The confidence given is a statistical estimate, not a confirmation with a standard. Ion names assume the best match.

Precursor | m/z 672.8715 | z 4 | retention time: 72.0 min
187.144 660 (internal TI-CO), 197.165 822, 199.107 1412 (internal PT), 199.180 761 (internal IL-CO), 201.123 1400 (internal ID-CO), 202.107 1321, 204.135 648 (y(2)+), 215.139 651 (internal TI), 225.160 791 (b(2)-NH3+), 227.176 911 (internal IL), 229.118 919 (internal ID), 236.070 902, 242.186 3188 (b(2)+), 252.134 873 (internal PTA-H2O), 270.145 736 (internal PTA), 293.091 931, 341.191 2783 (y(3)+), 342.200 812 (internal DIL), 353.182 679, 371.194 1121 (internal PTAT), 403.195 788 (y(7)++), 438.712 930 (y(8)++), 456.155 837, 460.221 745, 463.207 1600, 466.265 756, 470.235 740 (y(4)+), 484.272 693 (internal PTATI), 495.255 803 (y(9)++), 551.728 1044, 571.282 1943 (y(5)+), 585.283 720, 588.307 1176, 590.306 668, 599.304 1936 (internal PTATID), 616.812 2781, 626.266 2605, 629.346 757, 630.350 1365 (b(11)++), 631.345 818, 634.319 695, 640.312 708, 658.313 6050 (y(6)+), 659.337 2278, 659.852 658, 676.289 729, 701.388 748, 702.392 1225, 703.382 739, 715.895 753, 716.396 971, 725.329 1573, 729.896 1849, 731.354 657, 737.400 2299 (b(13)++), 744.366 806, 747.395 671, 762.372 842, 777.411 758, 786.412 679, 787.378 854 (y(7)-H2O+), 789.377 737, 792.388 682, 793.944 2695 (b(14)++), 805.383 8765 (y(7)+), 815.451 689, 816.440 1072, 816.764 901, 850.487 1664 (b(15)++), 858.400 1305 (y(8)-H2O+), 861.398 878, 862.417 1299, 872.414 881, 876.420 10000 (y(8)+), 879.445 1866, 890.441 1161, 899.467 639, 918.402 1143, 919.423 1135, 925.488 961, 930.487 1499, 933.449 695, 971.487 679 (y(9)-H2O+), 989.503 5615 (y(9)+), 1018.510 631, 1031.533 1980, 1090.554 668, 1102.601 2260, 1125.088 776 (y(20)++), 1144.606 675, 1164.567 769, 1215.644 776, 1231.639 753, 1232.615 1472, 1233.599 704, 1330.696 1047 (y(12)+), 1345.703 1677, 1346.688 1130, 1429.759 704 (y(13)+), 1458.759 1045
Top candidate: LKPTATIDYKQVDILLAFSTEHGK
Posterior probability: 99%
Alternatives: none close
Modified residues: none
Formula: C123H198N30O37
Calculated monoisotopic mass: 2687.4534 Da
Matched intensity: 51%
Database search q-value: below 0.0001
Taxon: Ectocarpus siliculosus
Order taken from the database: L1-K2, P3-T4, A5-Q11, G23-K24

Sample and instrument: The sample was prepared from Ectocarpus siliculosus. Sample details: strain: Ec32; material: histones from isolated nuclei; extract: acid-extracted histones, SDS-PAGE gel band, protease digest. Proteolytic enzyme: trypsin. Mass spectrometer: Q Exactive HF-X. Fragmentation method: HCD.